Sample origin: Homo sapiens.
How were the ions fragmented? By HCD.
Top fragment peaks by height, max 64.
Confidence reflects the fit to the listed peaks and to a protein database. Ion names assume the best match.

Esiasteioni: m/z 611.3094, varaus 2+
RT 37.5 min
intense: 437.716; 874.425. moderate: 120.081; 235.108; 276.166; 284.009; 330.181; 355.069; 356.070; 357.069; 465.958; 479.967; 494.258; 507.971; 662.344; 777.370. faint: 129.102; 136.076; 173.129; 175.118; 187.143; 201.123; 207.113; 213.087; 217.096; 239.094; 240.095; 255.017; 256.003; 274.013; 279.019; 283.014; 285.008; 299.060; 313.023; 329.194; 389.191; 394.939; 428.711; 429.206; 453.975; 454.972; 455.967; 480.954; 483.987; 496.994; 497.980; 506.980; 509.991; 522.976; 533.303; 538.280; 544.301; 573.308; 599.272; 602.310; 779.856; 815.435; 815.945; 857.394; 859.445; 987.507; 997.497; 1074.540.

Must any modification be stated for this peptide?
No reportable modification.

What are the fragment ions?
mz,ion
175.118,y1
276.166,y2
533.303,y4
662.344,y5
777.370,y6
389.191,y6(2+)
874.425,y7
437.716,y7(2+)
987.507,y8
494.258,y8(2+)
1074.540,y9
235.108,b2
857.394,y7-17
428.711,y7-18(2+)
429.206,y7-17(2+)
217.096,b2-18
330.181,b3-18
207.113,a2
173.129,internal-SI-28
201.123,internal-SI
213.087,internal-PD
120.081,Imm-F

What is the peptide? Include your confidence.
FSIPDEKETR
Match confidence: 99%
Next best: -

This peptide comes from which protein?
Ubiquitin carboxyl-terminal hydrolase 15 (USP15, Q9Y4E8), residues 169 to 178.